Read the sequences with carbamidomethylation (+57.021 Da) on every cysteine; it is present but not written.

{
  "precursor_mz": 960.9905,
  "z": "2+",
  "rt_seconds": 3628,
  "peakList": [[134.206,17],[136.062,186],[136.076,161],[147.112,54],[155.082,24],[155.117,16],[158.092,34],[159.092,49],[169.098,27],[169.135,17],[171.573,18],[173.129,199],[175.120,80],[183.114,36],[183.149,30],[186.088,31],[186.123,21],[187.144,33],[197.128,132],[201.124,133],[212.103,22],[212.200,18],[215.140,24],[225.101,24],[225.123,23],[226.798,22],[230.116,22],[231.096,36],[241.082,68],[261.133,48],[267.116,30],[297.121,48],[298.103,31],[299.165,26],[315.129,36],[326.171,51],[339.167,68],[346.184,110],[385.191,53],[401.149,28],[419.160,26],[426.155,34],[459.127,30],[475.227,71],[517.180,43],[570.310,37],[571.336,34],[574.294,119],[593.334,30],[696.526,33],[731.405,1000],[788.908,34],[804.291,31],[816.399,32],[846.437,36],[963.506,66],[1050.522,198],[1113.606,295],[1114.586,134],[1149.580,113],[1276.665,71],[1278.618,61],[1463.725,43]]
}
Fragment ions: y(1) at 175.120; y(7) at 731.405; y(8) at 846.437; y(11) at 1113.606; y(12) at 1276.665; b(2) at 215.140; b(4) at 475.227; y(1)-NH3 at 158.092; b(2)-H2O at 197.128; b(3)-H2O at 326.171; a(2) at 187.144; PA internal at 169.098; TEMG internal at 419.160; PAVDPL internal at 593.334; immonium Y at 136.076
Best candidate: LTEMGIYPAVDPLASTSR (prob. 90%)
Modifications: none | Theoretical neutral mass: 1919.9663 Da | Precursor mass error: +0.1 ppm | Backbone bonds with an ion: 7 of 17 | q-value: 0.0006

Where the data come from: Experimental condition: organism: Bacillus sp. Protease used: trypsin.